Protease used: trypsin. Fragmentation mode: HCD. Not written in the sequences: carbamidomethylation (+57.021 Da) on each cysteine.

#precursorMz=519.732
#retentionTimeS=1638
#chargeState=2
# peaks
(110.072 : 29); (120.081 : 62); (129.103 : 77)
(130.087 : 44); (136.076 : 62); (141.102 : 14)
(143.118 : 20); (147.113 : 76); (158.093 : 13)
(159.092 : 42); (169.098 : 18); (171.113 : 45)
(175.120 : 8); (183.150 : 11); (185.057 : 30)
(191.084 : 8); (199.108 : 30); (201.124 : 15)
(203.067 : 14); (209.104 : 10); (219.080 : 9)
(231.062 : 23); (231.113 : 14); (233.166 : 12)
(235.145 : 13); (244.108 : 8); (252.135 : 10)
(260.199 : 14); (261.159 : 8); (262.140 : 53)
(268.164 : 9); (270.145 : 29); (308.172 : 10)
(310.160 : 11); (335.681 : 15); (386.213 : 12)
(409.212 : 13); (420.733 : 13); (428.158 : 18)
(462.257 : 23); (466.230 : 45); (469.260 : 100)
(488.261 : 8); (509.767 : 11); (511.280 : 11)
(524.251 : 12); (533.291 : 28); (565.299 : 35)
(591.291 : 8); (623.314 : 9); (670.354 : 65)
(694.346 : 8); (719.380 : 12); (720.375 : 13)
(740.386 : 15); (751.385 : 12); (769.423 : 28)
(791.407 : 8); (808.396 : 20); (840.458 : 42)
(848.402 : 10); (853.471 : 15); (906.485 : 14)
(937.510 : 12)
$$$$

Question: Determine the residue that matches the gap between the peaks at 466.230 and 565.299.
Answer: Delta = 99.069; match: valine (V) (residue mass 99.068).

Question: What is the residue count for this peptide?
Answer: The peptide is 9 residues long.

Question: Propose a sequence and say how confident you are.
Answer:
  DDGWVGFDK (0.99)

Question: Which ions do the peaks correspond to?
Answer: 129.103 y1-H2O, 147.113 y1, 120.081 imm. F, 262.140 y2, 466.230 y4, 130.087 y1-NH3, 159.092 imm. W, 565.299 y5, 231.062 b2, 808.396 y7, 203.067 a2, 409.212 y3, 751.385 y6

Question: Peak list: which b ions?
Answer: b2.

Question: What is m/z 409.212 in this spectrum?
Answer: Assignment for m/z 409.212: y3, i.e. the last 3 residues (FDK), charge 1+.

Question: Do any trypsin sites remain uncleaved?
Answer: No site was missed.